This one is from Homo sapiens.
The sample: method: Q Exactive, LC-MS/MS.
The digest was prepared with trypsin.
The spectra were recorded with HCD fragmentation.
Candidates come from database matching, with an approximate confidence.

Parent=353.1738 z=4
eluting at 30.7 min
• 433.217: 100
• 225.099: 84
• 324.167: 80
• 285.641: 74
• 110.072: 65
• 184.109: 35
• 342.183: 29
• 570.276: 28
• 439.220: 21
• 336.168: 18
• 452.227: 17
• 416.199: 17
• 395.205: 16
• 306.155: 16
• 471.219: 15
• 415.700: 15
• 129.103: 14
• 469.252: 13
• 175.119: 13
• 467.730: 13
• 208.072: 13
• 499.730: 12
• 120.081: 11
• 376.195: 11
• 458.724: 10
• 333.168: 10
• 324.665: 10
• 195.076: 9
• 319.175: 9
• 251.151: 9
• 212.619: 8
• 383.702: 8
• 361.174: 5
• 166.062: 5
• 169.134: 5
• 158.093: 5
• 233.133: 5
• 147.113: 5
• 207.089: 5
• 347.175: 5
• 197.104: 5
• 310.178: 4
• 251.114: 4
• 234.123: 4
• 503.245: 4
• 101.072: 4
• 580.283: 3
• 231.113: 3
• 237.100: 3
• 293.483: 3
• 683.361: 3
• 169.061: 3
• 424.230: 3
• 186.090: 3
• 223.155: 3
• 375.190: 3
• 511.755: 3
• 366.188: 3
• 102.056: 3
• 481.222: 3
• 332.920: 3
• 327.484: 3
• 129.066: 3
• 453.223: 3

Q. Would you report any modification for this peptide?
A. Yes, the peptide is modified: oxidation on M7.

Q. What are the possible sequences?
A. SHVAGQM[+15.9949]LHGGGSR [high]

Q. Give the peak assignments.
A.
y1 +R	175.119
y3 +GS	319.175
y4 +G	376.195
y5 +G	433.217
y6 +H	570.276
y6++	285.641
y7 +L	683.361
y7++	342.183
y8++ +M[+15.9949]	415.700
b2 +SH	225.099
b3 +V	324.167
b4 +A	395.205
b5 +G	452.227
b6 +Q	580.283
y1-NH3	158.093
y8-CH4SO++	383.702
y9-NH3++	471.219
y10-NH3++	499.730
b2-H2O	207.089
b3-H2O	306.155
a2	197.104
a5	424.230
int(AG)	129.066
int(GQ)	186.090
int(LH-CO)	223.155
int(LH)	251.151
imm Q	101.072
imm H	110.072

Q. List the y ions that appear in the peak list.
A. y1, y3, y4, y5, y6, y7 and y8.

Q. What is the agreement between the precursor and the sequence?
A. The theoretical m/z is 353.1730, which gives an error of +2.2 ppm.

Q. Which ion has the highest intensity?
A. Identity of m/z 433.217: y5 - the last 5 residues (GGGSR), charge 1+.